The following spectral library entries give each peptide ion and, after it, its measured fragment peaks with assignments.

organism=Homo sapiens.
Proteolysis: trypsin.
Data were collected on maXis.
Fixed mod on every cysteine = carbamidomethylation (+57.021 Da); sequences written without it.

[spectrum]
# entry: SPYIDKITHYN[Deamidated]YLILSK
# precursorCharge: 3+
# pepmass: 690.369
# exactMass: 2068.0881
M/Z          Int.         Annotation
--------------------------------------
349.1600     9
424.7060     6
443.2850     6            y4-NH3
470.9120     7
497.2850     8
528.2800     11           b9++
561.2920     7
576.3030     12           y9++
581.3100     7
595.0210     7
602.6210     9
609.8110     12           b10++
627.2470     10
630.0060     7
662.3630     9
668.8970     10
673.0220     9
673.3470     17
684.3640     7            parent-H2O+++
731.3470     6
785.3870     10
794.3890     7
806.4120     8
809.4460     18
876.4040     12
944.5080     11
1177.5890    11
1236.6240    13
1252.6510    20           y10
1260.6219    13
1333.6260    36           b11
1356.2321    6
1373.7180    15
1462.6890    6
1608.8521    17           y13
1658.6580    7
1721.8960    19
1885.0250    100          y15
1982.0780    51           y16
2070.1011    70
Confidence: 90%